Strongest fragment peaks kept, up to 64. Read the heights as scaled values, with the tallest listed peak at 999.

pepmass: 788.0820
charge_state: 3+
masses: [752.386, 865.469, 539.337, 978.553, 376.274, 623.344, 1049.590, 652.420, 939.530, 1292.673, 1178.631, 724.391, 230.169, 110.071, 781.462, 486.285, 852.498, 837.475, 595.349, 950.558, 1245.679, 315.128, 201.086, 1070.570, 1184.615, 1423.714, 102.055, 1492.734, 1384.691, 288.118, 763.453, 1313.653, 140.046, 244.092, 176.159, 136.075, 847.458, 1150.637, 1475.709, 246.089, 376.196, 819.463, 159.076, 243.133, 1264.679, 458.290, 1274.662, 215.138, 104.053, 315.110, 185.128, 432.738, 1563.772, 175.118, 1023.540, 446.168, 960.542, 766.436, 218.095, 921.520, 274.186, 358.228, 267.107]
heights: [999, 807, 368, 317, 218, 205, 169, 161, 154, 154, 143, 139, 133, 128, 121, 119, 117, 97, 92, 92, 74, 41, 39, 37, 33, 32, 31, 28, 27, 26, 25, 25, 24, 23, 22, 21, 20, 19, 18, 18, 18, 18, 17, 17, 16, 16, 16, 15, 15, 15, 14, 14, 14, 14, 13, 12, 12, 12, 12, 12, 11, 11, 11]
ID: (tmt)-AGQHELIAENMSAEIYK(tmt)
Posterior probability: 90%
Molecular formula: C98[13C]8H170N24[15N]2O32S | Cleavages seen: 15 of 16 | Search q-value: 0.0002 | Organism: Nematostella vectensis | Precursor neutral mass: 2361.224 Da | Stretches of unproven order: A1-G2
Matched peaks: 102.055 Imm-E, 104.053 Imm-M, 110.071 Imm-H, 136.075 Imm-Y, 159.076 internal SA, 185.128 internal IA, 201.086 internal AE, 215.138 internal EL-CO, 218.095 internal NM-CO, 230.169 intact tag, 243.133 internal EL, 244.092 internal EN, 246.089 internal NM, 267.107 internal HE, 288.118 internal SAE, 315.128 internal AEN, 358.228 b2, 376.274 y1, 446.168 internal AENM, 458.290 a3, 486.285 b3, 539.337 y2, 595.349 a4, 623.344 b4, 652.420 y3, 724.391 a5, 752.386 b5, 763.453 y4-H2O, 781.462 y4, 837.475 a6, 847.458 b6-H2O, 852.498 y5, 865.469 b6, 921.520 y6-H2O, 939.530 y6, 950.558 a7, 960.542 b7-H2O, 978.553 b7, 1049.590 b8, 1070.570 y7, 1150.637 a9, 1178.631 b9, 1184.615 y8, 1264.679 a10, 1274.662 b10-H2O, 1292.673 b10, 1313.653 y9, 1384.691 y10, 1423.714 b11, 1492.734 b12-H2O, 1563.772 b13-H2O

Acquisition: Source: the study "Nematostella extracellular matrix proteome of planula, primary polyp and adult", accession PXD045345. Biological source: Nematostella vectensis. Experimental condition: material: decellularized mesoglea (extracellular matrix). Enzyme used for proteolysis: trypsin. MS used: Q Exactive.